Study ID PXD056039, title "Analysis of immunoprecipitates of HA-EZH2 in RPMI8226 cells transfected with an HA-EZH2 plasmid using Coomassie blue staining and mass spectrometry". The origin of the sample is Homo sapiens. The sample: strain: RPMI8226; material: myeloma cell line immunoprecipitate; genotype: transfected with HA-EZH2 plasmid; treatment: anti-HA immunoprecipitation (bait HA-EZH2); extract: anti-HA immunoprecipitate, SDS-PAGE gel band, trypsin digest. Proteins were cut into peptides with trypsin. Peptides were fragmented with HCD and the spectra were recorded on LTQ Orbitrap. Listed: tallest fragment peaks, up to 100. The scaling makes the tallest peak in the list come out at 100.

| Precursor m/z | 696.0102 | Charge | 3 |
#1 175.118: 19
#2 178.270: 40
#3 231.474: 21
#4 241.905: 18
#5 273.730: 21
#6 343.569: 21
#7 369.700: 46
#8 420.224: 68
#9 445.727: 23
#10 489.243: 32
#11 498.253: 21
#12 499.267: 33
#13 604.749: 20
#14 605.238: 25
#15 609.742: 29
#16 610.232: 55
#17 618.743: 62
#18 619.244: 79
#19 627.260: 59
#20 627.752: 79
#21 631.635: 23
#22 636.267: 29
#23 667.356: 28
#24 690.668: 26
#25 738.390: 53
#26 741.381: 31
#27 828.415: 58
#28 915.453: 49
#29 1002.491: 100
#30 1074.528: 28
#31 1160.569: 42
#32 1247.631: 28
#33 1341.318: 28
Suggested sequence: RSPSAPAATSSASSSTSSYKR [almost certain]
Mods: none | Calculated mass: 2085.0087 Da | Precursor mass error: +0.0 ppm | Intensity explained: 42% | Protein match: Leucine-rich repeat-containing protein 41 (LRRC41, Q15345) | Position in protein: 356-376 | Observed mass: 2085.009 Da
Explained peaks: 175.118 y1, 741.381 y6, 828.415 y7, 915.453 y8, 1002.491 y9, 1160.569 y11, 499.267 b5, 667.356 b7, 738.390 b8, 369.700 b8++, 420.224 b9++, 498.253 b11-H2O++